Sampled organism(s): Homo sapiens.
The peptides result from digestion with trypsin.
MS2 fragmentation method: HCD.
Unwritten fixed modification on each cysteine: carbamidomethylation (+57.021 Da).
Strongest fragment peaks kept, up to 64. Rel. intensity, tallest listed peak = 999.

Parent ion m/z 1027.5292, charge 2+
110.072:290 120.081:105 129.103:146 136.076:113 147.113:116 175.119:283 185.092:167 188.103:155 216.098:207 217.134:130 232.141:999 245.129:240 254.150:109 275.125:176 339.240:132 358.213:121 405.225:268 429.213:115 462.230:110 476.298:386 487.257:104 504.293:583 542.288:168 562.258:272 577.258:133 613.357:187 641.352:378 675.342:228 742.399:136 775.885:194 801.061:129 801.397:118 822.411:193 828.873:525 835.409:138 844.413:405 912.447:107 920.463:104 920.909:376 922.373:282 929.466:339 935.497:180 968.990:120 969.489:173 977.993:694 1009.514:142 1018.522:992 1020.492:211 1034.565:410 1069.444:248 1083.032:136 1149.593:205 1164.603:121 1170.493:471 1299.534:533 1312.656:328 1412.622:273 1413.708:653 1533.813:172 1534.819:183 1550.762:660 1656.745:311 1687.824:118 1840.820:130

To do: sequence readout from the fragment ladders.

Precursor m/z 1027.5292, charge 2+, neutral mass 2053.044 Da.

Reading from the C-terminal end, the y series starts at water plus a proton (19.018):
y1 175.119: +156.101 = R
y2 232.141: +57.022 = G
y(n) 562.258: +330.117 = a gap, not read here
y(n) 675.342: +113.084 = L/I
y(n) 822.411: +147.069 = F
y(n) 935.497: +113.086 = L/I
y(n) 1034.565: +99.068 = V
y(n) 1149.593: +115.028 = D
y(n) 1312.656: +163.063 = Y
y(n) 1413.708: +101.052 = T
y(n) 1550.762: +137.054 = H
y(n) 1687.824: +137.062 = H
Whole peptide (MH+) minus the last y ion: 366.23 = a gap, not read here

b-ion ladder, read starting at the N-terminus, from a single proton (1.007):
b(n) 254.150: +253.143 = maybe P + R; order not shown
b(n) 504.293: +250.143 = maybe H + L/I; order not shown
b(n) 641.352: +137.059 = H
b(n) 742.399: +101.047 = T
b(n) 1020.492: +278.093 = maybe D + Y, or F + M, or M + M(+15.99); order not shown

The complement of y 1687.824 lies 113.08 from b 254.150: L/I

So far the sequence reads [gap 253.143]LHHTYDVLFL[gap 330.117]GR, with masses in place of the unread parts. Leu and Ile weigh the same, so both are written L.

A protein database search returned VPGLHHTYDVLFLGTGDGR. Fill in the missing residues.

VPG accounts for the 253.143 gap (calc. 253.143).
GTGD accounts for the 330.117 gap (calc. 330.118).
Peptide mass: 2053.038 Da (calculated).

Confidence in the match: 99%
What each peak is:
  110.07 H immonium
  120.08 F immonium
  136.08 Y immonium
  175.12 y1
  216.10 int GTG
  232.14 y2
  254.15 b3
  275.13 int HH
  405.23 int PGLH
  476.30 a5
  504.29 b5
  542.29 int PGLHH
  562.26 y6
  613.36 a6
  641.35 b6
  675.34 y7
  742.40 b7
  775.89 y14++
  822.41 y8
  835.41 y15-H2O++
  844.41 y15++
  920.46 y17-H2O++
  929.47 y17++
  935.50 y9
  968.99 y18-H2O++
  969.49 y18-NH3++
  977.99 y18++
  1018.52 precursor-H2O++
  1020.49 b9
  1034.57 y10
  1149.59 y11
  1312.66 y12
  1413.71 y13
  1550.76 y14
  1687.82 y15